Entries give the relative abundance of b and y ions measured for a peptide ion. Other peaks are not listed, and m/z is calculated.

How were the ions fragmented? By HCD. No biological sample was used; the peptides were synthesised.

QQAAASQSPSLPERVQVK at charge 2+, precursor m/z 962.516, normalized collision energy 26
246.181 6 y2
257.124 17 b2
328.162 13 b3
374.240 7 y3
399.199 6 b4
470.236 17 b5
473.308 3 y4
557.268 7 b6
629.409 6 y5
685.326 12 b7
727.902 7 y13(2+)
772.358 25 b8
798.939 12 y15(2+)
834.457 33 y16(2+)
839.929 24 b16(2+)
855.505 100 y7
889.463 50 b17(2+)
898.487 15 y17(2+)
968.589 6 y8
1069.527 23 b11
1152.674 70 y10
1239.706 52 y11
1367.764 18 y12
1454.796 26 y13
1525.833 13 y14
1596.870 5 y15
1667.907 4 y16

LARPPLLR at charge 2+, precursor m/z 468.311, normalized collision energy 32
175.119 68 y1
185.128 13 b2
219.645 1 b4(2+)
249.674 2 y4(2+)
268.171 4 b5(2+)
288.203 3 y2
298.200 22 y5(2+)
324.713 3 b6(2+)
341.230 46 b3
376.250 5 y6(2+)
381.255 3 b7(2+)
401.287 1 y3
411.769 4 y7(2+)
438.282 4 b4
498.340 9 y4
595.393 100 y5
648.419 32 b6
751.494 1 y6
761.503 31 b7

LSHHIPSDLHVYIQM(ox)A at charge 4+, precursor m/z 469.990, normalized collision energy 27
201.123 5 b2
237.090 17 y2
238.124 1 b4(2+)
294.666 19 b5(2+)
338.182 11 b3
343.193 2 b6(2+)
379.865 7 b10(3+)
412.888 14 b11(3+)
444.222 13 b8(2+)
467.242 62 b12(3+)
475.241 54 b4
500.764 2 b9(2+)
504.937 22 b13(3+)
547.623 5 b14(3+)
553.271 2 y9(2+)
569.294 38 b10(2+)
588.325 36 b5
618.828 63 b11(2+)
700.359 100 b12(2+)
701.855 4 y12(2+)
756.902 42 b13(2+)
820.931 6 b14(2+)
887.437 6 b8
1000.521 7 b9

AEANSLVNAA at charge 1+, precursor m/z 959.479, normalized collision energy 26
161.092 2 y2
201.087 18 b2
272.124 17 b3
275.135 13 y3
374.203 12 y4
473.199 40 b5
487.287 7 y5
574.320 8 y6
586.283 90 b6
685.352 73 b7
688.362 5 y7
759.400 4 y8
799.394 32 b8
870.432 100 b9

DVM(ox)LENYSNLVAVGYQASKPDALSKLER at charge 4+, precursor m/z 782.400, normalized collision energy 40
175.119 31 y1
215.103 30 b2
249.157 1 y6(3+)
273.174 1 y4(2+)
304.162 6 y2
362.138 67 b3
408.751 1 y7(2+)
415.238 3 y11(3+)
417.246 8 y3
475.222 14 b4
514.790 9 y9(2+)
545.341 6 y4
578.838 7 y10(2+)
604.265 11 b5
622.354 3 y11(2+)
632.373 14 y5
657.872 6 y12(2+)
718.308 6 b6
721.902 8 y13(2+)
745.457 6 y6
803.433 4 y14(2+)
816.494 35 y7
831.944 21 y15(2+)
881.371 5 b7
881.478 7 y16(2+)
916.997 18 y17(2+)
931.521 6 y8
966.531 8 y18(2+)
1028.573 100 y9
1156.668 14 y10
1195.530 4 b10
1243.700 19 y11
1314.738 15 y12
1442.796 6 y13
1662.881 5 y15